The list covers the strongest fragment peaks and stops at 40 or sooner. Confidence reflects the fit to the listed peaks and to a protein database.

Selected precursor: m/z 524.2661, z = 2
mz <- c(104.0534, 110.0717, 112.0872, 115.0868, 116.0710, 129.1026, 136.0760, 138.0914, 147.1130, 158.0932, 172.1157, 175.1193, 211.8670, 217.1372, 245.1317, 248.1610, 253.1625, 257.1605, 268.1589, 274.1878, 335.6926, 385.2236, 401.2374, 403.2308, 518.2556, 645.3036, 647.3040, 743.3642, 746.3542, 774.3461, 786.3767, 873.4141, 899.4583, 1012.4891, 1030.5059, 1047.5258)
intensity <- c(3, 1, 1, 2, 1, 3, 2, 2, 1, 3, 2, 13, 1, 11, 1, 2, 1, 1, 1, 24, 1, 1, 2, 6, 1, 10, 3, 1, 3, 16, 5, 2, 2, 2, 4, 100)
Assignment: MIREDEVR - 99%
Mods: none
Elemental formula: C42H74N14O15S
Calculated mass: 1046.5179 Da
Matched intensity: 89%
Bonds covered: 6 of 7
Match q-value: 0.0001
From protein: Iron-sulfur cluster carrier protein (salA, P50863)
Precursor neutral mass: 1046.518 Da
Order not fixed by the main ion series: M1-I2
What each peak is:
immonium M: 104.0534
immonium R-NH3: 112.0872
y1-NH3: 158.0932
y1: 175.1193
a2: 217.1372
b2: 245.1317
y2-NH3: 257.1605
y2: 274.1878
y3-H2O: 385.2236
b3: 401.2374
y3: 403.2308
y4: 518.2556
b5: 645.3036
y5: 647.3040
a6: 746.3542
b6: 774.3461
y6-NH3: 786.3767
b7: 873.4141
y7-NH3: 899.4583
parent: 1047.5258

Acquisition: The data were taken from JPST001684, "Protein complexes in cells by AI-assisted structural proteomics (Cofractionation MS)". The specimen is from Bacillus subtilis subsp. subtilis str. 168. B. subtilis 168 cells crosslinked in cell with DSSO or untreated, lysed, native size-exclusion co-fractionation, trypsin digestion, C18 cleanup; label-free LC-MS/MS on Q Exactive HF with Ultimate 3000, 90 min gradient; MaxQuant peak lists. Recorded for this sample: strain: 168. Protein cleavage by trypsin.